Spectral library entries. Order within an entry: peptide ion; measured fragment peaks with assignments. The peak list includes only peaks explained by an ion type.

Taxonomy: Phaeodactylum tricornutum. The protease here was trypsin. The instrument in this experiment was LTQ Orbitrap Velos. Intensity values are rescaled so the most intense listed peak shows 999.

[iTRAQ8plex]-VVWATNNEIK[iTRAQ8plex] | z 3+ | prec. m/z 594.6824
102.055 36 E immonium
159.092 277 W immonium
216.097 71 internal TN
229.093 54 internal NN
244.093 57 internal NE
305.210 148 whole tag
358.136 50 internal NNE
404.278 538 b1
451.315 999 y1
459.183 42 internal TNNE
475.351 43 a2
503.347 765 b2
564.399 566 y2
661.433 76 a3
675.433 54 y3-18
689.426 352 b3
693.442 117 y3
760.463 327 b4
807.482 102 y4
843.500 85 b5-18
861.507 123 b5
904.503 58 y5-17
921.523 51 y5
975.556 81 b6
1005.554 52 y6-17
1022.580 43 y6
1089.592 39 b7
1218.632 64 b8
Est. probability: 0.99